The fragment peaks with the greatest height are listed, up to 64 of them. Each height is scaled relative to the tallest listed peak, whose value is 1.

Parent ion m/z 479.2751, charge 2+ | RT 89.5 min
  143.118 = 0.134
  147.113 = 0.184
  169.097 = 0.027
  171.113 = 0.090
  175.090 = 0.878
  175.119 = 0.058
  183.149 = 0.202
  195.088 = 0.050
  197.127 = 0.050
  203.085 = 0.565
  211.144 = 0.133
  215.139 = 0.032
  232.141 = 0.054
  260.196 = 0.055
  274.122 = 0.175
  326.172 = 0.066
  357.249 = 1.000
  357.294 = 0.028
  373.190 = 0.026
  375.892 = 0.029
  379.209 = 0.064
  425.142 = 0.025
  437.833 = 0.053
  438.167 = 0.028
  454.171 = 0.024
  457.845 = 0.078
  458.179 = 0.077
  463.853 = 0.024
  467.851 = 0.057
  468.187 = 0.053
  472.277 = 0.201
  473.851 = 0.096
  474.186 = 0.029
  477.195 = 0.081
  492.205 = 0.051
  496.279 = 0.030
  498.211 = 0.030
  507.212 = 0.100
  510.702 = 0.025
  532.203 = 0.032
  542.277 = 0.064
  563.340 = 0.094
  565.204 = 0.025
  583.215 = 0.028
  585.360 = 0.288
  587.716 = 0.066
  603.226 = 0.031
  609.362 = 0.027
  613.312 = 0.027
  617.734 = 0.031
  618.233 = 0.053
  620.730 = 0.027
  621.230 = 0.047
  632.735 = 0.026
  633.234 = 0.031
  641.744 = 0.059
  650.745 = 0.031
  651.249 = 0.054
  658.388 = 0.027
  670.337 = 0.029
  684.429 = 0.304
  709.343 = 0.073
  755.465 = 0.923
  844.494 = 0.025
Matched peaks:
  147.113 y1+ +K
  260.196 y2+ +I
  357.249 y3+ +P
  472.277 y4+ +D
  585.360 y5+ +L
  684.429 y6+ +V
  755.465 y7+ +A
  203.085 b2+ +AM
  274.122 b3+ +A
  373.190 b4+ +V
  175.090 a2+
  143.118 internal AV-CO
  171.113 internal AV
  183.149 internal PI-CO
  211.144 internal PI
  326.172 internal LDP
Best hit: AMAVLDPIK
Assignment confidence: 99%
Modified residues: none | Molecular formula: C43H76N10O12S | Share of listed intensity explained: 71% | Cleavages seen: 7 of 8 | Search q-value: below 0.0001 | From protein: Glutamine--tRNA ligase (glnS, A0A1Z3N9S1) | Neutral mass: 956.536 Da | Order not fixed by the main ion series: A1-M2

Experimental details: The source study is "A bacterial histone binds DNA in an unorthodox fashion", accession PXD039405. Sample details: organism: Bdellovibrio bacteriovorus; material: cells; extract: whole cell extract; method: Q Exactive, HCD, 120 min gradient. The proteins underwent trypsin digestion. MS2 fragmentation method: HCD.